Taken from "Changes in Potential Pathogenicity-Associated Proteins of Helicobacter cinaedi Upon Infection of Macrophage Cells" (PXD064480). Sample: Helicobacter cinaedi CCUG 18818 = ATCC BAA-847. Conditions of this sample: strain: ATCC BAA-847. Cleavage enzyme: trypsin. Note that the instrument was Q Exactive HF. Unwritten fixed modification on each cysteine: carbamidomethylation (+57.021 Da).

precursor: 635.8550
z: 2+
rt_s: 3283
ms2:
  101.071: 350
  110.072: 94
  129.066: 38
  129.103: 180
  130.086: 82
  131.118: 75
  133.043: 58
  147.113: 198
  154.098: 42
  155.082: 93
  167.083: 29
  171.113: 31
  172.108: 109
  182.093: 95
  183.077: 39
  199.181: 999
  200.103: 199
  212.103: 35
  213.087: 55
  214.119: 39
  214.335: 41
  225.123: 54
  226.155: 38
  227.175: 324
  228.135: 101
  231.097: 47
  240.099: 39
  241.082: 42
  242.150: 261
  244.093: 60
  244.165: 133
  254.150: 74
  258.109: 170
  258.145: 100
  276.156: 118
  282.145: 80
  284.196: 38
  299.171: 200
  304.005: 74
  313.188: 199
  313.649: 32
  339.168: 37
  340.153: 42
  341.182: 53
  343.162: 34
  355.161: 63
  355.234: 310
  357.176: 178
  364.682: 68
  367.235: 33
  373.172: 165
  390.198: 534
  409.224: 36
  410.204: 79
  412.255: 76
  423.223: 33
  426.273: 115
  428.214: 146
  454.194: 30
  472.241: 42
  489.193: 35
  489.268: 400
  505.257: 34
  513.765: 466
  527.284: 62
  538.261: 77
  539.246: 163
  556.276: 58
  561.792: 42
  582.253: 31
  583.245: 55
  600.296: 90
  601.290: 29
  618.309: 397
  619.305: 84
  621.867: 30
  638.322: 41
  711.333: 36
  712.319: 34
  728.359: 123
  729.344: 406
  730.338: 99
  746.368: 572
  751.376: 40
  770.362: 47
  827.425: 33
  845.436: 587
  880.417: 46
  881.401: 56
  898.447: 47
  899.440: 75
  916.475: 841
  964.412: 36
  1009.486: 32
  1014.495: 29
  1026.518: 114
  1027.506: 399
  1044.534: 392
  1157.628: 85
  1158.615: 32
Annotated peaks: 199.181 [a2+]; 916.475 [y8+]; 845.436 [y7+]; 746.368 [y6+]; 390.198 [y3+]; 513.765 [y9-H2O++]; 729.344 [y6-NH3+]; 489.268 [y4+]; 1027.506 [y9-NH3+]; 618.309 [y5+]; 1044.534 [y9+]; 101.071 [imm Q]; 227.175 [b2+]; 355.234 [b3+]; 242.150 [LQ internal]; 299.171 [QAV internal]; 313.188 [LQA internal]; 200.103 [QA internal]; 147.113 [y1+]; 129.103 [y1-H2O+]; 357.176 [VQE internal]; 258.109 [QE internal]; 373.172 [y3-NH3+]; 428.214 [AVQE internal]; 728.359 [y6-H2O+]; 276.156 [y2+]; 426.273 [b4+]; 1026.518 [y9-H2O+]; 172.108 [QA-CO internal]; 228.135 [VQ internal]; 258.145 [y2-H2O+]; 600.296 [y5-H2O+]; 130.086 [y1-NH3+]; 412.255 [LQAV internal]; 899.440 [y8-NH3+]; 364.682 [y6-H2O++]; 244.093 [NE internal]; 472.241 [y4-NH3+]; 240.099 [QE-H2O internal]; 214.119 [VN internal]; 339.168 [VQE-H2O internal]; 343.162 [EVN internal]; 423.223 [y7++]; 827.425 [y7-H2O+]; 171.113 [AV internal]
Top candidate: ILQAVQEVNEK
Confidence in the match: 99%
Mods: none | Calculated monoisotopic mass: 1269.6929 Da | Precursor error: +2.0 ppm | Explained intensity: 78% | Bonds covered: 9 of 10 | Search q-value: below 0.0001